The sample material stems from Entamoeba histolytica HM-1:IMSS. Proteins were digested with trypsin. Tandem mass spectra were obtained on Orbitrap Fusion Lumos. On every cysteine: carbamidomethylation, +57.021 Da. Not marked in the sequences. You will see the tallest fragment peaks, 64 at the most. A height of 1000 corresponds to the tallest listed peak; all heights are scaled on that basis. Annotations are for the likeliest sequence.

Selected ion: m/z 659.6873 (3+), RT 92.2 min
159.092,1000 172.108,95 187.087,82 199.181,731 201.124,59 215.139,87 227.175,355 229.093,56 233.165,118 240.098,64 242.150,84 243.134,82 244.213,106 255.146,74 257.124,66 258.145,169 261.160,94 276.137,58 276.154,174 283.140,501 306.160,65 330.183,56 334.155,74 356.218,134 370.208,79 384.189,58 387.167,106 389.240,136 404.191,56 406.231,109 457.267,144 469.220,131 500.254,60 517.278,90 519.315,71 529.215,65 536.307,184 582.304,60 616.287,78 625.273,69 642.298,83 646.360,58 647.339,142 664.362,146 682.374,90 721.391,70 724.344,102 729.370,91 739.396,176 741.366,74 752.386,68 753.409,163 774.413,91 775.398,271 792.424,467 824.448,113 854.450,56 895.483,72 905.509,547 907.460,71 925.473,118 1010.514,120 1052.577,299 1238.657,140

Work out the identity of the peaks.
y_2 +EK 276.154, y_3 +L 389.240, y_4 +F 536.307, y_5 +Q 664.362, y_6 +Q 792.424, y_7 +L 905.509, y_8 +F 1052.577, y_9 +W 1238.657, b_2 +II 227.175, b_3 +E 356.218, b_4 +T 457.267, b_7 +PGQ 739.396, b_8 +W 925.473, y_2-H2O 258.145, y_5-H2O 646.360, y_5-NH3 647.339, y_6-H2O 774.413, y_6-NH3 775.398, y_12-NH3²⁺ 752.386, b_7-H2O 721.391, b_8-H2O 907.460, a_2 199.181, internal IE-CO 215.139, internal FL-CO 233.165, internal LQ 242.150, internal IE 243.134, internal QQ 257.124, internal FL 261.160, internal QF 276.137, internal PGQ 283.140, internal WF-CO 306.160, internal WF 334.155, internal LQQ 370.208, internal TPGQ 384.189, internal QQF 404.191, internal PGQW 469.220, internal FLQQ 517.278, internal PGQWF 616.287, internal PGQWFL 729.370, imm(W) 159.092

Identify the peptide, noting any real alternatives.
IIETPGQWFLQQFLEK
Probability: 0.99

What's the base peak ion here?
The ion at m/z 159.092 is imm(W), corresponding to the immonium ion of tryptophan.

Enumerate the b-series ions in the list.
b2, b3, b4, b7 and b8.

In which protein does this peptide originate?
Rap-GAP domain-containing protein (EHI_138990, B1N3Q0), residues 341 to 356.

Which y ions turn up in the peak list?
y2, y3, y4, y5, y6, y7, y8 and y9.